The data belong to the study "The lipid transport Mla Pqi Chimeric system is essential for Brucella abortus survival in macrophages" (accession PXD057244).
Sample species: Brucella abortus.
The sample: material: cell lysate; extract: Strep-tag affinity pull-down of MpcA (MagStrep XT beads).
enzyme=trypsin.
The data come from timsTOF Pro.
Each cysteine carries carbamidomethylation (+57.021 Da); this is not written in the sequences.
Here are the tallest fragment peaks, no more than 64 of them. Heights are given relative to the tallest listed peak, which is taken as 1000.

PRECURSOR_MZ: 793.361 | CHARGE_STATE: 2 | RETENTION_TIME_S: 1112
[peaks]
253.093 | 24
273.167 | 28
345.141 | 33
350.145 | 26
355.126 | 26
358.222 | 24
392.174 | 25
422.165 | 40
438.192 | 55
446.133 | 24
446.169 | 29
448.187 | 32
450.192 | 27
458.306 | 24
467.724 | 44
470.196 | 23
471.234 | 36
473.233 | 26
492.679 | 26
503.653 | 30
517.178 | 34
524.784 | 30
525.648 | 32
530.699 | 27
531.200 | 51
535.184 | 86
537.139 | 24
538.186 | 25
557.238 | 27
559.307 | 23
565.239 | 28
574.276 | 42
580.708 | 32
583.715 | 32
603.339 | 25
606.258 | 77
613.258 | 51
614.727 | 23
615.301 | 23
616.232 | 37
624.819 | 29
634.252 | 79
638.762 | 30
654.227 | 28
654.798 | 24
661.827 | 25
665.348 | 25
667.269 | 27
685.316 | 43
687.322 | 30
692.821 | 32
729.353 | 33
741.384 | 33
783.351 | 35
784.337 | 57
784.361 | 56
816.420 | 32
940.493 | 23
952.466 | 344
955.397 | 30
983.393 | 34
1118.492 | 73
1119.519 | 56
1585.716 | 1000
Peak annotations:
603.339  y5
952.466  y8 +PDH
685.316  y12(2+)
535.184  b5
634.252  b6 +V
983.393  b9 +PDH
446.133  b4-18
517.178  b5-18
616.232  b6-18
606.258  a6
955.397  a9
784.361  p-18(2+)
1585.716  p
350.145  int. PDH
Putative IDs:
  TDSCAVPDHPVMTR | 0.90
Modifications: only the fixed ones
Calculated mass: 1584.7025 Da
Matched intensity: 54%
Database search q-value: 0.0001